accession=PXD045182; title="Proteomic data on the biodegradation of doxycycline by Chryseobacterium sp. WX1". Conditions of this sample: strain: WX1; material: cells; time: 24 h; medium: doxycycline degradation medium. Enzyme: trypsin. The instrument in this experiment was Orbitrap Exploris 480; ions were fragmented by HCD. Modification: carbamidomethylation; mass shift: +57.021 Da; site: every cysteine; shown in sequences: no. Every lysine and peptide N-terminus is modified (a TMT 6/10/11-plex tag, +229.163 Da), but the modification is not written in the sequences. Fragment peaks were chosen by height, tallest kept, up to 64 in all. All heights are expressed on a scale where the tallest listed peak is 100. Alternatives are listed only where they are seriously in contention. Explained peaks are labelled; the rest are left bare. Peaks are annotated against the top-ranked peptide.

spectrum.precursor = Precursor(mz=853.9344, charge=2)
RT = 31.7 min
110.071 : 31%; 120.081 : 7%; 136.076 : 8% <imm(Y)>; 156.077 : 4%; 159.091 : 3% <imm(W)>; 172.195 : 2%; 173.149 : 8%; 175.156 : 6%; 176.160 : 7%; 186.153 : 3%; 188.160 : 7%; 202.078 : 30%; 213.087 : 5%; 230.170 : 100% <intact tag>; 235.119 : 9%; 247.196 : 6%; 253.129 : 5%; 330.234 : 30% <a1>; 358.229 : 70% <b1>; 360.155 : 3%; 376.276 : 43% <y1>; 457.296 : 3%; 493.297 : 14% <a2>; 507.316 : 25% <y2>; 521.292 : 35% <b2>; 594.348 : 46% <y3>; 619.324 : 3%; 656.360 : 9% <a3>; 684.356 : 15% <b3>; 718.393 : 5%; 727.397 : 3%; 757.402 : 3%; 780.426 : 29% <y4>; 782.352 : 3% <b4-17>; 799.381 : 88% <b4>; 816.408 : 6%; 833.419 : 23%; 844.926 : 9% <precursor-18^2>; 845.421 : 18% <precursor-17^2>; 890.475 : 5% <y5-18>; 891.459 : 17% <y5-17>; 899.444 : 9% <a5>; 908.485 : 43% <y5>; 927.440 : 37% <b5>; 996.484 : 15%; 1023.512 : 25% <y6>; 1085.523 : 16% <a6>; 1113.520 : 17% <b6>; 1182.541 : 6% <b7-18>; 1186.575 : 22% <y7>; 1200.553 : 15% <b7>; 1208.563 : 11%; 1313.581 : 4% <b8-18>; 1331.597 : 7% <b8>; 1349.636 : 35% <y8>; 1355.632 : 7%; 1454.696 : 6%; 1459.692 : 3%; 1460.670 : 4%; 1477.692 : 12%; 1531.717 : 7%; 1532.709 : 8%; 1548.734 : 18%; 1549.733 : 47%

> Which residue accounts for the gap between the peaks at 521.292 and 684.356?
Gap: 163.064 | Match: tyrosine (Y) | Residue mass: 163.063

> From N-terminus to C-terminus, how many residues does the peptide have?
The peptide has 9 residues.

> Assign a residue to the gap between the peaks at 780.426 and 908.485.
The distance between the peaks is 128.059, which fits the residue mass of glutamine (Q), 128.059.

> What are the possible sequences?
  QYYDQWSMK [almost certain, 99%]

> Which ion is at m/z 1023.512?
m/z 1023.512 is y6: the last 6 residues (DQWSMK), charge 1+.